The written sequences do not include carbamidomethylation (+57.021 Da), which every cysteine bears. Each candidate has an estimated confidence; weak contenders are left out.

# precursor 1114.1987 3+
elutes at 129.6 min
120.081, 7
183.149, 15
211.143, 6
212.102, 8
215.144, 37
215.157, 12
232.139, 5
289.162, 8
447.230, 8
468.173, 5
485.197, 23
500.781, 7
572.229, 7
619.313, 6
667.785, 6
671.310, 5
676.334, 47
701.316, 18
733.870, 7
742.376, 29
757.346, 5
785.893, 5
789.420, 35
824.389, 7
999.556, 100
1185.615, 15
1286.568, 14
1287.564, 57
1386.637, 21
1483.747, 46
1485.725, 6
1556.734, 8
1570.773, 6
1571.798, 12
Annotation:
y2 +GR: 232.139
y3 +G: 289.162
y5 +GT: 447.230
y7 +TA: 619.313
y8 +G: 676.334
y9 +I: 789.420
y11 +PI: 999.556
y13 +GE: 1185.615
y16 +PNS: 1483.747
y16²⁺: 742.376
y17 +S: 1570.773
y17²⁺: 785.893
y16-NH3²⁺: 733.870
b7-NH3: 757.346
int(PI-CO): 183.149
int(PI): 211.143
int(PN): 212.102
int(PNSGE): 485.197
immonium F: 120.081
Sequences that fit:
- FVNNEGLM(ox)SEGGTLFSASPNSGEPIIGTAGTGGR (probable, 90%)
PTMs: oxidation on M8
Elemental formula: C141H222N40O52S
Precursor mass error: +2.0 ppm
Cleavages seen: 10 of 33
Measured neutral mass: 3339.574 Da

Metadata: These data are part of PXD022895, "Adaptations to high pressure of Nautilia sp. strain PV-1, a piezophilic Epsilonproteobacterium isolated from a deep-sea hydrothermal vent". Sample: Nautilia sp. PV-1. The sample: strain: PV-1; material: cells; genome: NZ_CP026530. Proteins were digested with trypsin. The mass spectrometer used for acquisition was Q Exactive HF.